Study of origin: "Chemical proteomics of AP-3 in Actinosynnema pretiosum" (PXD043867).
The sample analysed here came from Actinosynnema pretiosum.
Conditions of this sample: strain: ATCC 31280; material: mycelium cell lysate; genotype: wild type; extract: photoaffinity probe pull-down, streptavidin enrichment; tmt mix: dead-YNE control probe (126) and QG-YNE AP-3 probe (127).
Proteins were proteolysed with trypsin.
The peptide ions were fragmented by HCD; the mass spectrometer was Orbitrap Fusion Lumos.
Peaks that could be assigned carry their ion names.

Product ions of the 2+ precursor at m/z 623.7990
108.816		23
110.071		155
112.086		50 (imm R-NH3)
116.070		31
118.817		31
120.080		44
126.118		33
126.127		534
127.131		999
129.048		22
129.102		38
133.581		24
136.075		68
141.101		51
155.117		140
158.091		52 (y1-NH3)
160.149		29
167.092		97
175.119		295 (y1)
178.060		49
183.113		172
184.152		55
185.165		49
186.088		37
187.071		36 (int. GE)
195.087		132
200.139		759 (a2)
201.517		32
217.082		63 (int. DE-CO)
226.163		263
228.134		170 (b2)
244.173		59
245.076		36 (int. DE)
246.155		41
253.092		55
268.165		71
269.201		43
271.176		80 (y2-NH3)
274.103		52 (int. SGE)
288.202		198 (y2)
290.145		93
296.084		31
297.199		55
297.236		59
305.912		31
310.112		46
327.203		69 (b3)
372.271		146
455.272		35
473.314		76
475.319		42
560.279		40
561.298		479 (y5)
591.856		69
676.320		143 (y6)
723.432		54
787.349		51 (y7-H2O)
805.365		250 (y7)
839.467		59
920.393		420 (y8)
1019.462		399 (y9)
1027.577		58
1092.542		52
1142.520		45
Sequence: NLVDEDSGELR, 0.99
Modifications: none | Monoisotopic mass: 1245.5837 Da | Source protein: Leucine--tRNA ligase (leuS, A0AA45L2H3)